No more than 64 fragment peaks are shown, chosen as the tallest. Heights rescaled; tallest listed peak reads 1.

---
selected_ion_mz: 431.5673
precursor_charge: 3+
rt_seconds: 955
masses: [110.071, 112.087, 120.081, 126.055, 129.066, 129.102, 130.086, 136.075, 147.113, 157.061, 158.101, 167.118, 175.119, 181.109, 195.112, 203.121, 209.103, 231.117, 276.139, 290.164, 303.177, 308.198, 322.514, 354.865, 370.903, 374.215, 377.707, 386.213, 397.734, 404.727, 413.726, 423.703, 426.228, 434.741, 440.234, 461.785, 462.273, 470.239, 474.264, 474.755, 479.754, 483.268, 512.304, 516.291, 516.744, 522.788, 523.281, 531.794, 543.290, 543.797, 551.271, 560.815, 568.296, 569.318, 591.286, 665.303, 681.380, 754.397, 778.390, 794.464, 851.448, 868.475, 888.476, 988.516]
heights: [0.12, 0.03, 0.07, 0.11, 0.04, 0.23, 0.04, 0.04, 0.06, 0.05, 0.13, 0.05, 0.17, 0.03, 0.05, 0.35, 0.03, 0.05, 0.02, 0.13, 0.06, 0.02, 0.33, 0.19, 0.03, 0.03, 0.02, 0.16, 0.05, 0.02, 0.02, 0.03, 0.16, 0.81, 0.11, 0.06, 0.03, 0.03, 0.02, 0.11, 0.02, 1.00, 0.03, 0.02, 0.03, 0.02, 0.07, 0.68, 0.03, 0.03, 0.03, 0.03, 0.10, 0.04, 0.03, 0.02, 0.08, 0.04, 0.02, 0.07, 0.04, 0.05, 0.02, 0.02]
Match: MVPPPPSRGGAAR - 99%
PTMs: none | Monoisotopic mass: 1291.6819 Da | Precursor mass error: -1.4 ppm | Neutral mass: 1291.680 Da | Order not fixed by the main ion series: M1-V2, P6-G9, G10-A12
What each peak is: y1 = 175.119 | y4 = 374.215 | y8^2+ = 386.213 | y9 = 868.475 | y9^2+ = 434.741 | y10^2+ = 483.268 | y10^3+ = 322.514 | y11^2+ = 531.794 | y11^3+ = 354.865 | b2 = 231.117 | y8-NH3 = 754.397 | y9-NH3 = 851.448 | y9-NH3^2+ = 426.228 | y10-H2O^2+ = 474.264 | y10-NH3^2+ = 474.755 | y11-H2O^2+ = 522.788 | y11-NH3^2+ = 523.281 | b10-H2O^2+ = 479.754 | a2 = 203.121 | internal GA = 129.066 | internal PP-CO = 167.118 | internal PP = 195.112 | imm. R-NH3 = 112.087

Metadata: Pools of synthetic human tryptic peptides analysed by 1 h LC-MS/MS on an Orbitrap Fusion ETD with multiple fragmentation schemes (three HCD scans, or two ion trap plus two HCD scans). The sample: run type: standard. Ions fragmented via HCD. These are synthetic peptides, not a digest.